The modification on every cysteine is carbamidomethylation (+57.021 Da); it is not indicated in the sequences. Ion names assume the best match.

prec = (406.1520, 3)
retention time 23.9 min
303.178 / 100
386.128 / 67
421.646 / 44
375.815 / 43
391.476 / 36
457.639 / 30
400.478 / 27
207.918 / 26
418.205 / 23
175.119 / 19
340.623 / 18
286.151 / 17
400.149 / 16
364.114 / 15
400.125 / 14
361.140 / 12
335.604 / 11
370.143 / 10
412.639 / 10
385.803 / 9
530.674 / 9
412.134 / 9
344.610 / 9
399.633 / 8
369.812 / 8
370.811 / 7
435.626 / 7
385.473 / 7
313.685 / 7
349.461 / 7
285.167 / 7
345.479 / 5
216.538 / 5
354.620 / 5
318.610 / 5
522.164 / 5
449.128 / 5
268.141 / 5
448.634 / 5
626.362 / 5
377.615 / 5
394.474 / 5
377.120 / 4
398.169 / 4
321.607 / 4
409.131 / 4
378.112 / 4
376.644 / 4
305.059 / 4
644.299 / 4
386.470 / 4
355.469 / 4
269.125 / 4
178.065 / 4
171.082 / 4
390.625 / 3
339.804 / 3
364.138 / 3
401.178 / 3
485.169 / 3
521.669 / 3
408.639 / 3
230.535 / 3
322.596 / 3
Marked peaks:
175.119	y1
303.178	y2
418.205	y3
398.169	y6++
285.167	y2-H2O
286.151	y2-NH3
401.178	y3-NH3
400.149	parent-H2O+++
400.478	parent-NH3+++
Peptide call: CCTLPEDQR plus a calcium ion in place of two protons (+37.947 Da), site not determined
P(correct): 90%
Protein match: Albumin (Alb, P07724); Protein positions: 461-469; Species: Mus musculus; Observed mass: 1215.434 Da

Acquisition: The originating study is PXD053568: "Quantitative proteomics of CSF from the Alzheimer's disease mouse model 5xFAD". The origin of the sample is Mus musculus. The sample: material: cerebrospinal fluid. The protease here was trypsin. The mass spectrometer used was Q Exactive HF, with HCD as the fragmentation method.